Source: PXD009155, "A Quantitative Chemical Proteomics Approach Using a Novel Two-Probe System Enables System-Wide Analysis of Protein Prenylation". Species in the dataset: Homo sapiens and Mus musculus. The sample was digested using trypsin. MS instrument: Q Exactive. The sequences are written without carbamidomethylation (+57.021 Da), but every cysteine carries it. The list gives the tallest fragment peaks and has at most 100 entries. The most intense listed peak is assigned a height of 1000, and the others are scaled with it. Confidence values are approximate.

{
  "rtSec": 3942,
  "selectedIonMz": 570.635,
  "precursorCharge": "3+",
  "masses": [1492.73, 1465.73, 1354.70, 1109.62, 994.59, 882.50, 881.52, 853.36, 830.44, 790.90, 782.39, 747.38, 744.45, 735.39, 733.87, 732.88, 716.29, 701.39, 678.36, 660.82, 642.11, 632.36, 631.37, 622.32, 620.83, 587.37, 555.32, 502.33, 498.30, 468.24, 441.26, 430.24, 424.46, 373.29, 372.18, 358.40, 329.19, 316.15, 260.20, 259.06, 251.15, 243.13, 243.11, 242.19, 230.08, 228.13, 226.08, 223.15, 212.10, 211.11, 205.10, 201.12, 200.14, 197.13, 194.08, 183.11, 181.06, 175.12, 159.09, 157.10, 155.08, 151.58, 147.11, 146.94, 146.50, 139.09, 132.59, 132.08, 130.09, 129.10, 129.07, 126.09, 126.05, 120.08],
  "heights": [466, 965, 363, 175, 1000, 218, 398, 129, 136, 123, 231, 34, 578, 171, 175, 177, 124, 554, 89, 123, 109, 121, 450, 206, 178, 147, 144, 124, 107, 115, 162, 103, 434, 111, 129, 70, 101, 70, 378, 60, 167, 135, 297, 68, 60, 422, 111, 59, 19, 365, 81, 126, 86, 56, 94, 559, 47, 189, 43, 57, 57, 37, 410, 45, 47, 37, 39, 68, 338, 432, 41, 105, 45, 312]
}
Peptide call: LNQNMDLHIEEILK [99%]
PTMs: none
From protein: Centromere-associated protein E (CENPE, Q02224)
Precursor neutral mass: 1708.883 Da
Peaks accounted for: [(129.10, "y1-18"), (130.09, "y1-17"), (147.11, "y1"), (200.14, "a2"), (211.11, "b2-17"), (223.15, "LH-28 internal"), (228.13, "b2"), (242.19, "y2-18"), (243.11, "NQ internal"), (243.13, "IE internal"), (251.15, "LH internal"), (260.20, "y2"), (372.18, "IEE internal"), (373.29, "y3"), (441.26, "y7^2+"), (502.33, "y4"), (555.32, "y9^2+"), (620.83, "y10^2+"), (631.37, "y5"), (716.29, "b6"), (732.88, "y12-18^2+"), (744.45, "y6"), (782.39, "b13^2+"), (881.52, "y7"), (994.59, "y8"), (1109.62, "y9"), (1354.70, "y11"), (1465.73, "y12-17")]